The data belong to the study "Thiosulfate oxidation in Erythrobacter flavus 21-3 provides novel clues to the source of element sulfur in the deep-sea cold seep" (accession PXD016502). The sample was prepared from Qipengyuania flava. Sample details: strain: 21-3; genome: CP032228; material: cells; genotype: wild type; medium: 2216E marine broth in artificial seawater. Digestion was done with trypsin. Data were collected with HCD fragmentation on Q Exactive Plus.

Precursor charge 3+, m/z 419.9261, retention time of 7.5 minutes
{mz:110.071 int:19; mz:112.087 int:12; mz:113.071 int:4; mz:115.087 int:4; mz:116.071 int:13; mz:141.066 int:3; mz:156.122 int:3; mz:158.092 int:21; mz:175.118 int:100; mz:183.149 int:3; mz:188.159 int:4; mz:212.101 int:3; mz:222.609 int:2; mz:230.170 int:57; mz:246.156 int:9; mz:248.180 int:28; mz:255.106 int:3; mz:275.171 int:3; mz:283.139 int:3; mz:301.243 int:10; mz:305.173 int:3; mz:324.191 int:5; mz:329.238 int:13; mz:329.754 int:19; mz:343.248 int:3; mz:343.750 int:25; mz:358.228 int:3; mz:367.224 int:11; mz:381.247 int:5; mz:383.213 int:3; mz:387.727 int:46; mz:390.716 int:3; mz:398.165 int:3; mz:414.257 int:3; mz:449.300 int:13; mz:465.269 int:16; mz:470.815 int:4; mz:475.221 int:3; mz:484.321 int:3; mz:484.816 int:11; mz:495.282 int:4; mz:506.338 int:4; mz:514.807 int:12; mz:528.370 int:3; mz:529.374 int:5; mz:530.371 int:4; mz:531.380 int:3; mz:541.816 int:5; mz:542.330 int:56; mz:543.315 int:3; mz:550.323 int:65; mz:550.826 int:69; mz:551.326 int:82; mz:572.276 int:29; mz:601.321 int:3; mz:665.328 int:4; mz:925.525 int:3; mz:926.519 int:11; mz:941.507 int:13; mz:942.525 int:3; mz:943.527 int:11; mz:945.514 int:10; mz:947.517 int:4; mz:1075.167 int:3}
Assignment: [TMT6plex]-VK[TMT6plex]PGGADR, near certain
Chemical formula: C49[13C]8H98N14[15N]2O15; Monoisotopic mass: 1256.7607 Da; Precursor error: -3.3 ppm; Matched intensity: 41%; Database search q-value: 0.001; From protein: Uncharacterized protein (D0Y83_00350, A0A5P6N9R7); Location: 74-81; Measured neutral mass: 1256.756 Da; Residues the ladder does not order: none
Fragment matches: 175.118 is y1; 230.170 is intact tag; 542.330 is b7^2; 572.276 is y6; 343.750 is b2^2; 158.092 is y1-NH3; 465.269 is y7^2; 449.300 is b5^2; 329.238 is b1; 112.087 is Imm-R-NH3; 484.816 is b6^2; 301.243 is a1; 212.101 is int(PGG); 283.139 is int(PGGA); 475.221 is y5; 398.165 is int(PGGAD)